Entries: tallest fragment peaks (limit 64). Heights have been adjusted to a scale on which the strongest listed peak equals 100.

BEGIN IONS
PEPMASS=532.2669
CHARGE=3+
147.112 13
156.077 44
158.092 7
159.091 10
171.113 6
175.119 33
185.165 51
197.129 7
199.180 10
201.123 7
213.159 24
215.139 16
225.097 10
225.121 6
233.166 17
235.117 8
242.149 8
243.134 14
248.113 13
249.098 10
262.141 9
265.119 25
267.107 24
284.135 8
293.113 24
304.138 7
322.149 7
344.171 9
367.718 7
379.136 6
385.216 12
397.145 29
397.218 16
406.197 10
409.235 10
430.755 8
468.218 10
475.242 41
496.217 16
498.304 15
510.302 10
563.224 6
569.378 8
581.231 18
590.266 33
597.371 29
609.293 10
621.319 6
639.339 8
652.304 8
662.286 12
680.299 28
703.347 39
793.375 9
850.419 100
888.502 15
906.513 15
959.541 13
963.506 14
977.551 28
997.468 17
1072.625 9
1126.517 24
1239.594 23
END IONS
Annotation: y1 at 156.077, b7 at 680.299, y2-NH3 at 267.107, b6 at 581.231, y3 at 397.218, b7-H2O at 662.286, y4 at 510.302, b8 at 793.375, y5 at 639.339, y2 at 284.135, a7 at 652.304, b3-H2O at 304.138, b3 at 322.149, b6-H2O at 563.224
Interpretation: SPHSGDVLYELLQH
Conf.: 99%
PTMs: none
Theoretical neutral mass: 1593.7787 Da
Precursor error: +0.1 ppm
Cleavages seen: 9 of 13
Source protein: Transcription factor ETV6 (ETV6, P41212)
Position in protein: 106-119
Organism: Homo sapiens
Observed mass: 1593.779 Da
Cleavage: one end was not made by the enzyme
Stretches of unproven order: S1-H3, S4-D6

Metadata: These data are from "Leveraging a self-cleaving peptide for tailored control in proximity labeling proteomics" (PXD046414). The sample was sourced from Homo sapiens. Peptides were produced with trypsin as the protease. Measured on Q Exactive HF. The software merged each recognised isotope cluster into one peak at charge 1.